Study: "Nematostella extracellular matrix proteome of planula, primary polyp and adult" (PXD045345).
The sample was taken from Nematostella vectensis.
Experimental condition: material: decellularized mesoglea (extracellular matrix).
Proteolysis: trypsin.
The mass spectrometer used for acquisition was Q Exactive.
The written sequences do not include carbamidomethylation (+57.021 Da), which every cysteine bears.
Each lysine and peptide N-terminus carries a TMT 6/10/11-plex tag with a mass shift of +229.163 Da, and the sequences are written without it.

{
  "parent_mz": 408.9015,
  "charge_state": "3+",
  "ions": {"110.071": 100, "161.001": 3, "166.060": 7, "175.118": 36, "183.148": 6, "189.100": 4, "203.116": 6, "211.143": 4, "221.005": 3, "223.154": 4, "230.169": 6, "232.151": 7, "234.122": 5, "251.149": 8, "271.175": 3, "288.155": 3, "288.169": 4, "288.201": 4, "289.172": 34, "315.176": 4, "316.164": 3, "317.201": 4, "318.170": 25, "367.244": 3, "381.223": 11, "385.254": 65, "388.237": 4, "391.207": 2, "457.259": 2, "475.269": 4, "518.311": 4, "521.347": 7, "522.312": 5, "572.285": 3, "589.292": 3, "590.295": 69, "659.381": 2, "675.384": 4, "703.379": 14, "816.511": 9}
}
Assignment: SASDLHPLR
Probability correct: 0.99
Formula: C50[13C]4H90N15[15N]O16
Theoretical neutral mass: 1223.6825 Da
Precursor error: +0.1 ppm
Explained intensity: 71%
Bonds covered: 8 of 8
Protein match: DNA-directed RNA polymerase subunit (NEMVEDRAFT_v1g229643, A7S8F9)
Position in protein: 996-1004
Residues whose order the peaks leave open: none
Ions assigned: 110.071 immonium H | 590.295 b(4) | 385.254 y(3) | 175.118 y(1) | 703.379 b(5) | 251.149 internal LH | 183.148 internal PL-28 | 230.169 whole tag | 522.312 y(4) | 388.237 b(2) | 475.269 b(3) | 223.154 internal LH-28 | 211.143 internal PL | 675.384 a(5) | 288.201 y(2) | 317.201 b(1) | 271.175 y(2)-17 | 367.244 y(3)-18 | 572.285 b(4)-18 | 457.259 b(3)-18